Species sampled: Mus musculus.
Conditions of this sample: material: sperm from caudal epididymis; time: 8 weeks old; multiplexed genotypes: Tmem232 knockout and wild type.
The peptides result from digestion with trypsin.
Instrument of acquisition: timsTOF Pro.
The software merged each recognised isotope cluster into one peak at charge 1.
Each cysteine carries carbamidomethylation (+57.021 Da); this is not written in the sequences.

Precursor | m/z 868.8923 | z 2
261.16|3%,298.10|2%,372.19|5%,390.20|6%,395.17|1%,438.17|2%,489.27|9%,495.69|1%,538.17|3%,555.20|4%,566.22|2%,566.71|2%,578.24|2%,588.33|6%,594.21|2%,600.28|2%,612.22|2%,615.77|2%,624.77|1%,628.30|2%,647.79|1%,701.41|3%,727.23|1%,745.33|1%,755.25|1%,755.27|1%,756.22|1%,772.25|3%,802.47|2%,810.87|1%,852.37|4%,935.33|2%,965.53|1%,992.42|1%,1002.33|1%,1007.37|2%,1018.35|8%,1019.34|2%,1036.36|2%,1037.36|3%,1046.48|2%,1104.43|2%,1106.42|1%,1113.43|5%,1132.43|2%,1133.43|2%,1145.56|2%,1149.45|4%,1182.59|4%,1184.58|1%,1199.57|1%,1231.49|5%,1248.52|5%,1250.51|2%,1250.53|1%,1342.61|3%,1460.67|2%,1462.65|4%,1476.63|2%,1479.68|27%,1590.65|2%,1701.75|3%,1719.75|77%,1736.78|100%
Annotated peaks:
261.16	y2
390.20	y3
489.27	y4
588.33	y5
701.41	y6
802.47	y7
965.53	y8
1182.59	y10
1342.61	y11
1479.68	y12
395.17	b3
555.20	b4
612.22	b5
772.25	b6
935.33	b7
1036.36	b8
1149.45	b9
1248.52	b10
624.77	b10(2+)
1476.63	b12
1590.65	b13
372.19	y3-H2O
1462.65	y12-NH3
538.17	b4-NH3
594.21	b5-H2O
1018.35	b8-H2O
1019.34	b8-NH3
1132.43	b9-NH3
566.22	b9-H2O(2+)
566.71	b9-NH3(2+)
1231.49	b10-NH3
615.77	b10-H2O(2+)
1736.78	parent
1037.36	b8 iso1
1133.43	b9-NH3 iso1
Best candidate: QEHCGCYTLVVENK
Confidence: 99%
Molecular formula: C72H113N21O25S2
Monoisotopic mass: 1735.7658 Da
Backbone bonds with an ion: 12 of 13
Species: Mus musculus
Order taken from the database: Q1-E2